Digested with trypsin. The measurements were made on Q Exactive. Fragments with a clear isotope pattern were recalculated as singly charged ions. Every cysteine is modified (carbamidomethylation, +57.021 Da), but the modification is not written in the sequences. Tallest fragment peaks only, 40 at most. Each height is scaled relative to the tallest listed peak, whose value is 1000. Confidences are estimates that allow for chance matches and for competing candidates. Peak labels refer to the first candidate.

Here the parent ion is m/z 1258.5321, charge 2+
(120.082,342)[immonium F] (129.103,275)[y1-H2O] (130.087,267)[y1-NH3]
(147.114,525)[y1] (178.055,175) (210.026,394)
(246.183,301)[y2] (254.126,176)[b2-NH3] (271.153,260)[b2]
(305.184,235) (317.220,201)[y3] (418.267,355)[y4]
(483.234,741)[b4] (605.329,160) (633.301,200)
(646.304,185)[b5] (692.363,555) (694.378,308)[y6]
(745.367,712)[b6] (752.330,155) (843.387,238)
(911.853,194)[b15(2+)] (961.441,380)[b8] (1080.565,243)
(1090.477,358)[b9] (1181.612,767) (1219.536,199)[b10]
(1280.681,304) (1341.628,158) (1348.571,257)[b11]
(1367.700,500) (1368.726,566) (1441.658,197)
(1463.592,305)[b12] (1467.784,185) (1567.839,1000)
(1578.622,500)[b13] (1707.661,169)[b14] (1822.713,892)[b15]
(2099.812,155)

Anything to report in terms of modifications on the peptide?
The answer is no.

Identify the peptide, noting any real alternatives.
NRPDYVSEEEEDDEDFETAVK 0.99

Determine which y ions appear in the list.
y1, y2, y3, y4 and y6.

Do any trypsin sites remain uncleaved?
No missed cleavages.

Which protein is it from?
E3 SUMO-protein ligase RanBP2 (RANBP2, P49792), residues 2662 to 2682.

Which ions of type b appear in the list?
b2, b4, b5, b6, b8, b9, b10, b11, b12, b13, b14 and b15.